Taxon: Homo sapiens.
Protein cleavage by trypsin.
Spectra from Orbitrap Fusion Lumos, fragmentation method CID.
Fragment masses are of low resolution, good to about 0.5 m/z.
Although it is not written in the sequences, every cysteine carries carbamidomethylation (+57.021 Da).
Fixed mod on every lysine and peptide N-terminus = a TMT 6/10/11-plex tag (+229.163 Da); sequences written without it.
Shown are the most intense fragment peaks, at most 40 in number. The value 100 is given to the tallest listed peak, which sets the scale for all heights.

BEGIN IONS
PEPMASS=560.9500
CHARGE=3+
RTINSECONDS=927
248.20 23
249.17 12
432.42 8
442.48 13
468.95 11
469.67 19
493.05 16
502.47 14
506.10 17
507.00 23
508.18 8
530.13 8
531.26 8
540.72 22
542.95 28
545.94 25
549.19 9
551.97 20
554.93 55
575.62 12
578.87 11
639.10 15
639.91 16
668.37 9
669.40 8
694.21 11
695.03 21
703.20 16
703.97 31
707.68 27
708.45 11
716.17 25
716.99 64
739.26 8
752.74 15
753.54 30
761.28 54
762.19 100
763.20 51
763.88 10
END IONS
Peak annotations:
ion	m/z
y8++	507.00
Top hit: LDPGGQSFPFCAR
How sure: 90%
Precursor error: -0.7 ppm | Matched intensity: 3% | Neutral mass: 1679.828 Da | Order taken from the database: L1-G5, Q6-R13